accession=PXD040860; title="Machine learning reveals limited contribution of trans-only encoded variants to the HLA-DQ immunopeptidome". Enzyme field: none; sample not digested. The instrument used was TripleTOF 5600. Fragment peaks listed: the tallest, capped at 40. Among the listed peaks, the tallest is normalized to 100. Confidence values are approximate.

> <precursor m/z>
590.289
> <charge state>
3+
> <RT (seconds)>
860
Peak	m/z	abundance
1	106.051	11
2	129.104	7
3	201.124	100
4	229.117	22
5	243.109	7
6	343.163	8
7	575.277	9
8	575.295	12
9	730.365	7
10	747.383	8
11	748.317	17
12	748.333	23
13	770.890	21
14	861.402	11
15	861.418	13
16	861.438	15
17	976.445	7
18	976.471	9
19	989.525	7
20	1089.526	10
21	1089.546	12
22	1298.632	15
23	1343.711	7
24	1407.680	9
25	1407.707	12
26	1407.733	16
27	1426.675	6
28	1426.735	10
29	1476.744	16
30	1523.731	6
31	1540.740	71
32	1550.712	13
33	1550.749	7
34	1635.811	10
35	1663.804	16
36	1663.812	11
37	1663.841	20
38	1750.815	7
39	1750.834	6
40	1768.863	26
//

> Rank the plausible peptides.
DLNQYRADIKEM[Oxidation]GLS [very strong]

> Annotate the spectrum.
106.051 -> y_1; 1298.632 -> y_11; 1426.675 -> y_12; 1540.740 -> y_13; 770.890 -> y_13^2+; 229.117 -> b_2; 343.163 -> b_3; 861.418 -> b_7; 976.445 -> b_8; 1089.526 -> b_9; 1550.712 -> b_13; 1663.812 -> b_14; 1476.744 -> y_13-CH4SO; 1523.731 -> y_13-NH3; 1635.811 -> y_14-H2O; 201.124 -> a_2; 243.109 -> internal NQ